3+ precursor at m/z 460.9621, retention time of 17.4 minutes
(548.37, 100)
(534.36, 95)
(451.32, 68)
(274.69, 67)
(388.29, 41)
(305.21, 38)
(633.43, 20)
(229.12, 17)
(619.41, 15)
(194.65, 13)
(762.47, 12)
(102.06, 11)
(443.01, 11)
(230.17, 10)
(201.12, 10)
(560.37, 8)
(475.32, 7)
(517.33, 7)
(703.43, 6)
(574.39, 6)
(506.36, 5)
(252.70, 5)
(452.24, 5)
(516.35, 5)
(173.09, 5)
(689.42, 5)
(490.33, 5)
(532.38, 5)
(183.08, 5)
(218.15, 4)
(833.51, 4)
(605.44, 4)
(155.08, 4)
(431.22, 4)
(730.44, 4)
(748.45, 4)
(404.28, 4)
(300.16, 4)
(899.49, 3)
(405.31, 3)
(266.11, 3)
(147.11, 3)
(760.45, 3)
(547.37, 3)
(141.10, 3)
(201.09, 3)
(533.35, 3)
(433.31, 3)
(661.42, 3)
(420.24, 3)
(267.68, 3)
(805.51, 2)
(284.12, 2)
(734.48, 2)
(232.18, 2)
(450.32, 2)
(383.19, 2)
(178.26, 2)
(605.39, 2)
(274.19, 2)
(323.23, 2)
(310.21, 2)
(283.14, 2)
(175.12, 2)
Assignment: TK[+304.2071]VEAPK[+304.2071]
How sure: 0.95
Other possibilities: n/a
Elemental formula: C50[13C]14H111N11[15N]4O17
Calculated monoisotopic mass: 1379.8633 Da
Mass error: +0.8 ppm
Explained intensity: 73%
Backbone bonds with an ion: 5 of 6
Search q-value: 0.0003
Protein's organism: Mus musculus
Residues whose order the peaks leave open: T1-K2
Assignments: immonium E (102.06) | EA-CO internal (173.09) | EA-H2O internal (183.08) | EA internal (201.09) | VE-CO internal (201.12) | VE internal (229.12) | b2++ (267.68) | y2++ (274.69) | VEA internal (300.16) | cleaved tag (305.21) | y3++ (310.21) | y1-H2O (433.31) | y1 (451.32) | a2 (506.36) | b2-H2O (516.35) | b2-NH3 (517.33) | K[+304.2071]V internal (532.38) | b2 (534.36) | y2 (548.37) | y3 (619.41) | b3 (633.43) | K[+304.2071]VE internal (661.42) | y4-H2O (730.44) | y4 (748.45) | b4 (762.47) | a5 (805.51) | b5 (833.51)

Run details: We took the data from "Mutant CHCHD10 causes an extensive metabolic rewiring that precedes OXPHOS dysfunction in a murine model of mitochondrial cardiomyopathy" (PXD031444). Source species: Mus musculus. Experimental condition: material: heart. Cleavage enzyme: trypsin. Tandem mass spectra were obtained on Orbitrap Fusion Lumos by means of HCD fragmentation.